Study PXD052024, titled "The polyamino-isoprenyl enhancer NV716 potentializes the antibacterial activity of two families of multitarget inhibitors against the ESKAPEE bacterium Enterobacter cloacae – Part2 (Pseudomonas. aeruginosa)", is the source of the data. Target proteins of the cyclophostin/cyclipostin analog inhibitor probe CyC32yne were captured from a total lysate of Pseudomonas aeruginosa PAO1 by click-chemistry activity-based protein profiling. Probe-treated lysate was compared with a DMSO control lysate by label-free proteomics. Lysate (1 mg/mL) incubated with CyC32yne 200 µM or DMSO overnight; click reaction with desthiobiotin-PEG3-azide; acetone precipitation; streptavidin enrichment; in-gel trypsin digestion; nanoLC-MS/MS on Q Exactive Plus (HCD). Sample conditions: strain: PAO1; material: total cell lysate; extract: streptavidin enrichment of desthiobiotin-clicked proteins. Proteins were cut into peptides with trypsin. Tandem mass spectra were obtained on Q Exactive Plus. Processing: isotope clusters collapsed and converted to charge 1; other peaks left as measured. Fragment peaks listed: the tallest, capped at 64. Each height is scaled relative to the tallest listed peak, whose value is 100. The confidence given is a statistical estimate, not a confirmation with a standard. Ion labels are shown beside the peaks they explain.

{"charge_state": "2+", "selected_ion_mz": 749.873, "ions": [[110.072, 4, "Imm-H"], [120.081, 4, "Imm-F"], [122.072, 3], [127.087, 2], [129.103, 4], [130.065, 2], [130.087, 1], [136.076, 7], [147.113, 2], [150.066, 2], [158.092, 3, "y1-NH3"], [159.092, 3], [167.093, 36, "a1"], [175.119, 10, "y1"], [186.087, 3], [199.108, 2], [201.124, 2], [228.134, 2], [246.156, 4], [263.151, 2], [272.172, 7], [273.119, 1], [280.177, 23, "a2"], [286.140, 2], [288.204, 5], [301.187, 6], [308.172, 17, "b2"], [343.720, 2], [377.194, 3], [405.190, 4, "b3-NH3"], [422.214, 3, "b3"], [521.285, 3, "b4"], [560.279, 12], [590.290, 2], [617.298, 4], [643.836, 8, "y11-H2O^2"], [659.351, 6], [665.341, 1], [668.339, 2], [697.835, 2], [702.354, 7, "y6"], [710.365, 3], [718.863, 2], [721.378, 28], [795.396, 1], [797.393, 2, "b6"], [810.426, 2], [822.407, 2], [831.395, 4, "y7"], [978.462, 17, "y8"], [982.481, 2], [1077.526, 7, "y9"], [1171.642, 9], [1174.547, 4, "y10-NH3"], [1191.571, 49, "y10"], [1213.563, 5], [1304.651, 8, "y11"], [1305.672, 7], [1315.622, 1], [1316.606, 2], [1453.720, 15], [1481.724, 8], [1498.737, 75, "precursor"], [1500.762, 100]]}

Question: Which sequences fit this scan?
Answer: H[Carbamidomethyl]LNVFEGEQVNR - 85%

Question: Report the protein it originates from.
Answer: DNA-directed RNA polymerase subunit beta' (rpoC, Q9HWC9), residues 1195 to 1206.

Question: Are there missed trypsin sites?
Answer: Zero missed sites.

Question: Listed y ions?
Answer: y1, y6, y7, y8, y9, y10 and y11.

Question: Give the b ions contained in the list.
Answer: b2, b3, b4 and b6.